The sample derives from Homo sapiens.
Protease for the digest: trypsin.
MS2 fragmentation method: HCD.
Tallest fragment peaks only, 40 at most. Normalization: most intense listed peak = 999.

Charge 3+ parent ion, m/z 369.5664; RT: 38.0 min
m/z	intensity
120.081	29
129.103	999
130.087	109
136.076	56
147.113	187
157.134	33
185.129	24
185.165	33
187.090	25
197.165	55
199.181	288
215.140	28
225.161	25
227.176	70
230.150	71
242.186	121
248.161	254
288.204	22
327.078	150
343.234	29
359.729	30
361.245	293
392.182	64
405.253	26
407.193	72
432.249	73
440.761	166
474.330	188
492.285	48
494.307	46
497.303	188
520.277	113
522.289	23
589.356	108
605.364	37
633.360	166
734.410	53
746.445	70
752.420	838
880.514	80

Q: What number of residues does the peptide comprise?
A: 9 residues in total.

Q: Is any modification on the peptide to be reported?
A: No.

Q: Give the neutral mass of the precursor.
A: Neutral mass = 3 × (m/z − 1.00728) = 1105.677 Da.

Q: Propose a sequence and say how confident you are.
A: {"IIKYDILTK": "99%"}

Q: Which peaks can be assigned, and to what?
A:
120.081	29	unknown
129.103	999	y1-H2O
130.087	109	y1-NH3
136.076	56	imm. Y
147.113	187	y1
157.134	33	unknown
185.129	24	unknown
185.165	33	unknown
187.090	25	unknown
197.165	55	unknown
199.181	288	a2
215.140	28	internal LT
225.161	25	unknown
227.176	70	b2
230.150	71	y2-H2O
242.186	121	internal IK
248.161	254	y2
288.204	22	unknown
327.078	150	unknown
343.234	29	y3-H2O
359.729	30	unknown
361.245	293	y3
392.182	64	internal YDI
405.253	26	internal IKY
407.193	72	internal KYD
432.249	73	y7-NH3²⁺
440.761	166	y7²⁺
474.330	188	y4
492.285	48	unknown
494.307	46	unknown
497.303	188	y8²⁺
520.277	113	internal IKYD
522.289	23	unknown
589.356	108	y5
605.364	37	a5
633.360	166	b5
734.410	53	y6-H2O
746.445	70	b6
752.420	838	y6
880.514	80	y7

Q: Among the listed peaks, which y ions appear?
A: y1, y2, y3, y4, y5, y6, y7 and y8.

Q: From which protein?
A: Beta,beta-carotene 15,15'-dioxygenase (BCO1, Q9HAY6), residues 435 to 443.

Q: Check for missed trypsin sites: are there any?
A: The peptide has 1, after K3.

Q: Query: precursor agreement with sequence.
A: Calculated m/z 369.5655 implies an error of +2.4 ppm.